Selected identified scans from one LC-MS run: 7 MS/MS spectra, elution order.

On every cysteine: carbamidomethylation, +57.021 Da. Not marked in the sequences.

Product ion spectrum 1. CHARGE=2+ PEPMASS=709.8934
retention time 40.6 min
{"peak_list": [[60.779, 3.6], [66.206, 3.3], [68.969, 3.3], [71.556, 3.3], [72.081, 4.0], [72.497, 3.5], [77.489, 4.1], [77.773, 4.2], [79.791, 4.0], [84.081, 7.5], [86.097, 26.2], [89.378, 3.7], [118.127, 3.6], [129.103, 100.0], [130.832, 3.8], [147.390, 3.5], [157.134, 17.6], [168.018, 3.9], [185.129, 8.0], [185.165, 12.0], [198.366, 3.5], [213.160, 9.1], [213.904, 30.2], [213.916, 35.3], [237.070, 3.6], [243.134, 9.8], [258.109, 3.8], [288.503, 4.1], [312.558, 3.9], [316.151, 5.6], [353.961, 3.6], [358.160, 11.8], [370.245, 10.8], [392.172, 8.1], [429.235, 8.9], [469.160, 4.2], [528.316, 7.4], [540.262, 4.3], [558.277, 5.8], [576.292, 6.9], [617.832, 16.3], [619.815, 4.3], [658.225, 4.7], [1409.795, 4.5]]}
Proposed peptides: {"AIKGSATTIAICGR": "probable"}
Calculated mass: 1417.7711 Da
Explained intensity: 25%
Protein's organism: Cryptococcus neoformans
Marked peaks: 84.08 [immonium K-NH3] | 86.10 [immonium L/I] | 157.13 [a2] | 185.13 [b2] | 370.25 [b4] | 392.17 [y3] | 528.32 [b6] | 576.29 [y5] | 617.83 [y12(2+)]

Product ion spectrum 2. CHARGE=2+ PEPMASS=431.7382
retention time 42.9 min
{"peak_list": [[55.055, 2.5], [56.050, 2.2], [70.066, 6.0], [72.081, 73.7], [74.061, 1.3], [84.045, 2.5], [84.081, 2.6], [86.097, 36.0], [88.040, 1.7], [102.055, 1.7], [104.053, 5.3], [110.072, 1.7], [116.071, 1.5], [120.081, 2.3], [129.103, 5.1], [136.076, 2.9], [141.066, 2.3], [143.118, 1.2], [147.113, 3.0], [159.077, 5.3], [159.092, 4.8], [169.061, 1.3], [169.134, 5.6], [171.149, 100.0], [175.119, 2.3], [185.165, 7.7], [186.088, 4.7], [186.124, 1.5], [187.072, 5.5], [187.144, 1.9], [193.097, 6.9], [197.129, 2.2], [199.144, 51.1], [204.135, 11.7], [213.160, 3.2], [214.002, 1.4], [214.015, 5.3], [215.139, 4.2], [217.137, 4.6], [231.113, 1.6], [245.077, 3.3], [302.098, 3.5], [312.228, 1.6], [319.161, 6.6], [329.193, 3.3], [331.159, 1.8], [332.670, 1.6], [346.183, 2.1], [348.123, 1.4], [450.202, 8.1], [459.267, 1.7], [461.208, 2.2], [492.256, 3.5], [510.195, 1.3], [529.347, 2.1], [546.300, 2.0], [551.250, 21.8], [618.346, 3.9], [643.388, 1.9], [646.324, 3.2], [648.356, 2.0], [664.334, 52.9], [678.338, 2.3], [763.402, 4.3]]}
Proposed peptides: {"VVITMDGK": "secure"}
Calculated mass: 861.4630 Da
Explained intensity: 79%
Protein's organism: Cryptococcus neoformans
Marked peaks: 72.08 [immonium V] | 74.06 [immonium T] | 84.08 [immonium K-NH3] | 86.10 [immonium L/I] | 88.04 [immonium D] | 104.05 [immonium M] | 129.10 [y1-H2O] | 147.11 [y1] | 171.15 [a2] | 185.17 [int. VI-CO] | 186.12 [y2-H2O] | 187.14 [int. IT-CO] | 197.13 [int. IT-H2O] | 199.14 [b2] | 204.14 [y2] | 213.16 [int. VI] | 215.14 [int. IT] | 312.23 [b3] | 319.16 [y3] | 332.67 [y6(2+)] | 348.12 [int. TMD] | 450.20 [y4] | 461.21 [int. ITMD] | 551.25 [y5] | 646.32 [y6-H2O] | 664.33 [y6] | 763.40 [y7]

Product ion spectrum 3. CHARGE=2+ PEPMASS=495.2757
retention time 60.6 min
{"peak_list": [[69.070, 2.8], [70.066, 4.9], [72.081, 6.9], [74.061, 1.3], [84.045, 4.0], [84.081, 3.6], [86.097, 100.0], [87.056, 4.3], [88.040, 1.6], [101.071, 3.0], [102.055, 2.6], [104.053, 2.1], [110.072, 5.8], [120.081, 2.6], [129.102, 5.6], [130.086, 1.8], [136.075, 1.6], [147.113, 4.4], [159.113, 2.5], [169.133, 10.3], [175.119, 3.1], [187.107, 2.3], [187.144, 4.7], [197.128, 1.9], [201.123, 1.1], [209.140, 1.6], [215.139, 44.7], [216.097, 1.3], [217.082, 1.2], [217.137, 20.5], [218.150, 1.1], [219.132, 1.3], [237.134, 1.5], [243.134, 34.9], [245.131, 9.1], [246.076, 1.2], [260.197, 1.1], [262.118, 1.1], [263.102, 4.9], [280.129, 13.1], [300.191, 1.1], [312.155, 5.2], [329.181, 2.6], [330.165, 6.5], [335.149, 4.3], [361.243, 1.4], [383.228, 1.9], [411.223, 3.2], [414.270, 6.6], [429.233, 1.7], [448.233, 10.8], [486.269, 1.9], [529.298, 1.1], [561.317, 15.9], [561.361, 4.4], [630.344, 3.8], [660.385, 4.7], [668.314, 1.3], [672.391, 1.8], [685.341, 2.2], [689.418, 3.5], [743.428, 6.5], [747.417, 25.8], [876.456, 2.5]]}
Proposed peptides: {"IESVLLCR": "secure"}
Calculated mass: 988.5376 Da
Explained intensity: 64%
Protein's organism: Cryptococcus neoformans
Marked peaks: 72.08 [immonium V] | 84.05 [immonium E-H2O] | 86.10 [immonium L/I] | 102.06 [immonium E] | 159.11 [int. SV-CO] | 175.12 [y1] | 187.11 [int. SV] | 215.14 [a2] | 217.08 [int. ES] | 243.13 [b2] | 300.19 [int. SVL] | 312.16 [b3-H2O] | 330.17 [b3] | 335.15 [y2] | 411.22 [b4-H2O] | 429.23 [b4] | 448.23 [y3] | 486.27 [p-H2O(2+)] | 561.32 [y4] | 660.39 [y5] | 747.42 [y6] | 876.46 [y7]

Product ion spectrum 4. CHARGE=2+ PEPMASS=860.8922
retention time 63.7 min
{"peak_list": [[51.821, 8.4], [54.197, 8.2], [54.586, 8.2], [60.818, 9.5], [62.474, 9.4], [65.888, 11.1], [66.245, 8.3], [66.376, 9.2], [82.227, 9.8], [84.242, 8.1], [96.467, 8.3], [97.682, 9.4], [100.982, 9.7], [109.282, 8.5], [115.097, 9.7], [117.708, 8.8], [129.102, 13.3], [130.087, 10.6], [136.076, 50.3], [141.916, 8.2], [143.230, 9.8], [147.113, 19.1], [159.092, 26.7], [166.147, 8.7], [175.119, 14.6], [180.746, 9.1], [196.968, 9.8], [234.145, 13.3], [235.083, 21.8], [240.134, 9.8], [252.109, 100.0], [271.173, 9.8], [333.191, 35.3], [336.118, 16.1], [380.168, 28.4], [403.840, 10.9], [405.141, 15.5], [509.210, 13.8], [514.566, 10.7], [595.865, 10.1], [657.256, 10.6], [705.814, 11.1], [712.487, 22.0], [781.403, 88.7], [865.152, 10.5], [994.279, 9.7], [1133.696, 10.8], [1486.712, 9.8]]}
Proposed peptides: {"NHQEYQETMNLWK": "probable"}
Calculated mass: 1719.7675 Da
Explained intensity: 40%
Protein's organism: Cryptococcus neoformans
Marked peaks: 129.10 [y1-H2O] | 130.09 [y1-NH3] | 136.08 [immonium Y] | 147.11 [y1] | 159.09 [immonium W] | 235.08 [b2-NH3] | 252.11 [b2] | 333.19 [y2] | 380.17 [b3] | 509.21 [b4]

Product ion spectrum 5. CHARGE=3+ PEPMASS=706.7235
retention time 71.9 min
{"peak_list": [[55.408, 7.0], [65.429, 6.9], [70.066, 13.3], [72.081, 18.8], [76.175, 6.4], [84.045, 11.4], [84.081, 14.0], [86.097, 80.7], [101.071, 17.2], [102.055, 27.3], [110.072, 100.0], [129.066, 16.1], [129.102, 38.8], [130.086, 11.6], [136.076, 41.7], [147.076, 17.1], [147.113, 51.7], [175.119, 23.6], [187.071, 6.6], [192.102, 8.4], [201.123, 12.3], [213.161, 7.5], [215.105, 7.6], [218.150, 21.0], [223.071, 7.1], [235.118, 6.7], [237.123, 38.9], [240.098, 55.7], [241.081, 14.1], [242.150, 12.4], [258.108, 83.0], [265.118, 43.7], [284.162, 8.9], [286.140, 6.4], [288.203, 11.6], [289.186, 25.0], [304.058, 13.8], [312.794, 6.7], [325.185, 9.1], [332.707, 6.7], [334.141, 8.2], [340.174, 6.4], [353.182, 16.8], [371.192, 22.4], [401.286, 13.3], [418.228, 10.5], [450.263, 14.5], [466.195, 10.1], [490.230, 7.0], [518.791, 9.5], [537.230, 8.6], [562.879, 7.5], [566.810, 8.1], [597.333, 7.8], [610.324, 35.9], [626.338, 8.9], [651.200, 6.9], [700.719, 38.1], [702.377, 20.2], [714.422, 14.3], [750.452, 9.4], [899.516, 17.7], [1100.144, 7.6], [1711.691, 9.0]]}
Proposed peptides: {"EQLGDKVQIAHPSALLEAAK": "probable"}
Calculated mass: 2117.1481 Da
Explained intensity: 64%
Protein's organism: Cryptococcus neoformans
Marked peaks: 70.07 [immonium P] | 72.08 [immonium V] | 84.05 [immonium E-H2O] | 84.08 [immonium K-NH3] | 86.10 [immonium L/I] | 101.07 [immonium Q] | 102.06 [a1] | 110.07 [immonium H] | 129.10 [y1-H2O] | 130.09 [y1-NH3] | 147.11 [y1] | 201.12 [y2-NH3] | 218.15 [y2] | 235.12 [int. HP] | 240.10 [b2-H2O] | 241.08 [b2-NH3] | 242.15 [int. QL] | 258.11 [b2] | 286.14 [int. LGD] | 289.19 [y3] | 353.18 [b3-H2O] | 371.19 [b3] | 418.23 [y4] | 450.26 [y9(2+)] | 518.79 [y10(2+)] | 610.32 [b11(2+)] | 700.72 [p-H2O(3+)] | 899.52 [y9]

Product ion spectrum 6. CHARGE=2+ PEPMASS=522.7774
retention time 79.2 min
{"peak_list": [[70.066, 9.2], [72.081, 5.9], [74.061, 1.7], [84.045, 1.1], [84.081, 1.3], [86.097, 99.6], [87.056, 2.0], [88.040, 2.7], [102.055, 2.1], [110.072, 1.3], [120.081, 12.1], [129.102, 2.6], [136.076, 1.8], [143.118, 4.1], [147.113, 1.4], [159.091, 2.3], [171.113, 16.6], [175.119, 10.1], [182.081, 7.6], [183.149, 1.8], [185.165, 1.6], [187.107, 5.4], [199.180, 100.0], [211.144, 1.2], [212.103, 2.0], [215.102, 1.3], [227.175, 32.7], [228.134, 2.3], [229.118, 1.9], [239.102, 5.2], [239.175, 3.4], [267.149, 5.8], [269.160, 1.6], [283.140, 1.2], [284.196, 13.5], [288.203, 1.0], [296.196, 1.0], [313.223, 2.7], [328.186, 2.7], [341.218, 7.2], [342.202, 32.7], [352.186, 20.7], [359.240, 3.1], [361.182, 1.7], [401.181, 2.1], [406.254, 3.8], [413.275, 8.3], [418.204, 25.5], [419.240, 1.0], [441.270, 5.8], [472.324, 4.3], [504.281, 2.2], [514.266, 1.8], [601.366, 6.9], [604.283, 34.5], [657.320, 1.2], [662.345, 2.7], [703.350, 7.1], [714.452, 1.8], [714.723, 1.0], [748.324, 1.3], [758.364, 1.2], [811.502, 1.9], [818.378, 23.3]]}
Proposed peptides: {"LIDVWGADR": "secure"}
Calculated mass: 1043.5400 Da
Explained intensity: 71%
Protein's organism: Cryptococcus neoformans
Marked peaks: 72.08 [immonium V] | 86.10 [immonium L/I] | 88.04 [immonium D] | 159.09 [immonium W] | 175.12 [y1] | 187.11 [int. DV-CO] | 199.18 [a2] | 215.10 [int. DV] | 227.18 [b2] | 229.12 [int. ID] | 328.19 [int. IDV] | 342.20 [b3] | 361.18 [y3] | 401.18 [y4-NH3] | 413.28 [a4] | 418.20 [y4] | 441.27 [b4] | 514.27 [p-NH3(2+)] | 604.28 [y5] | 703.35 [y6] | 818.38 [y7]
Likely also present: EKGNIDTPLELAIR (3+), giving 288.20 [y2] | 359.24 [y3] | 472.32 [y4] | 601.37 [y5] | 657.32 [b6] | 714.45 [y6] | 758.36 [b7] | 811.50 [y7]

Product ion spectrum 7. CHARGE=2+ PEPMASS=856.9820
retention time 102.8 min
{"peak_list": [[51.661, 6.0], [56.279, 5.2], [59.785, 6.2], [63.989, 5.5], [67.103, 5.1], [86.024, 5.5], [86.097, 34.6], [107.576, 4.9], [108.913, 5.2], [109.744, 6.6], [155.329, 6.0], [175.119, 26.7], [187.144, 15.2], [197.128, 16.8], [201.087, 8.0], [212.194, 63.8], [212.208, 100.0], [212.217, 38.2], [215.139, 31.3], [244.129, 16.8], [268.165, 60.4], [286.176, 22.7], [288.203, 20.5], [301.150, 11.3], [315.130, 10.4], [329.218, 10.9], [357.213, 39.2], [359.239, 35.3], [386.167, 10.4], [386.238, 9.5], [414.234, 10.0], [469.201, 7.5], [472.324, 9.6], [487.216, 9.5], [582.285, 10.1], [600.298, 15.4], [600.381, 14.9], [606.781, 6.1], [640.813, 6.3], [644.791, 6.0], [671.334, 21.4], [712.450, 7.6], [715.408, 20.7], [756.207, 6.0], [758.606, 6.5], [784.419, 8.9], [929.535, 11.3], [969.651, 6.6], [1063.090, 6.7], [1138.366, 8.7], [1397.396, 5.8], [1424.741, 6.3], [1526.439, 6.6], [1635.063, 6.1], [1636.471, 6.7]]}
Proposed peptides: {"ITAAGGEALTLDQLALR": "secure"}
Calculated mass: 1711.9468 Da
Explained intensity: 57%
Protein's organism: Cryptococcus neoformans
Marked peaks: 86.10 [immonium L/I] | 175.12 [y1] | 187.14 [a2] | 197.13 [b2-H2O] | 201.09 [int. EA] | 215.14 [b2] | 244.13 [int. TAA] | 268.17 [b3-H2O] | 286.18 [b3] | 288.20 [y2] | 301.15 [int. TAAG] | 315.13 [int. AGGE] | 329.22 [a4] | 357.21 [b4] | 359.24 [y3] | 386.24 [a5] | 414.23 [b5] | 472.32 [y4] | 582.29 [b7-H2O] | 600.30 [b7] | 600.38 [y5] | 671.33 [b8] | 715.41 [y6] | 784.42 [b9] | 929.54 [y8]

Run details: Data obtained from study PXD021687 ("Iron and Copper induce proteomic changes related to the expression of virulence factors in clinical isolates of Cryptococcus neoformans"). This sample is of Cryptococcus neoformans VNI origin. Sample details: strain: clinical isolate 2807 (VNI); material: cytoplasmic protein extract of yeast cells; medium: minimal medium. Digestion enzyme: trypsin. Which instrument? Q Exactive HF.